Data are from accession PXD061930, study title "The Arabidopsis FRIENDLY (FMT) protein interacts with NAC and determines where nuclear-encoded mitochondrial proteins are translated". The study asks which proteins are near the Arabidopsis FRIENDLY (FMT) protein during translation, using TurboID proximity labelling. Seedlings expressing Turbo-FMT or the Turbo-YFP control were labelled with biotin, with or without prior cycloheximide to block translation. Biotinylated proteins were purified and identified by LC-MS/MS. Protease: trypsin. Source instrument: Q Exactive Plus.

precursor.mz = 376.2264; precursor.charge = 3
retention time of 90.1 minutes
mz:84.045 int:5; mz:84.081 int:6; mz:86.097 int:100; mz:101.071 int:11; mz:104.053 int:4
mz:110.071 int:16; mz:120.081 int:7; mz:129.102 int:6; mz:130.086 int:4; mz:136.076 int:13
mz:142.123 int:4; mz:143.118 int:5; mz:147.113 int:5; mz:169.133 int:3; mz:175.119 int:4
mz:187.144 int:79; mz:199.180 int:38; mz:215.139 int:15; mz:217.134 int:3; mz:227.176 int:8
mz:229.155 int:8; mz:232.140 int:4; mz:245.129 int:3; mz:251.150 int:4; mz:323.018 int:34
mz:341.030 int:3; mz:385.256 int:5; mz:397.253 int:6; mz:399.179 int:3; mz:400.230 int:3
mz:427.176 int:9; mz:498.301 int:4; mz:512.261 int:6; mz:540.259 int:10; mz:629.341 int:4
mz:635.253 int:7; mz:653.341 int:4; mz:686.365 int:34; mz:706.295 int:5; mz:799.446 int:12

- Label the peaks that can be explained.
  147.113 [y(1)] | 397.253 [y(3)] | 498.301 [y(4)] | 629.341 [y(5)] | 686.365 [y(6)] | 799.446 [y(7)] | 400.230 [y(7)^2] | 215.139 [b(2)] | 129.102 [y(1)-H2O] | 130.086 [y(1)-NH3] | 187.144 [a(2)] | 199.180 [int(LL-CO)] | 227.176 [int(LL)] | 251.150 [int(HI)] | 427.176 [int(GMTH)] | 84.081 [imm K-NH3] | 86.097 [imm L/I] | 104.053 [imm M] | 110.071 [imm H]

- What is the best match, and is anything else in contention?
  TLLLGMTHIK
ID confidence: 0.99

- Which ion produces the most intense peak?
  The ion imm L/I gives the peak at m/z 86.097; it corresponds to the immonium ion of leucine or isoleucine.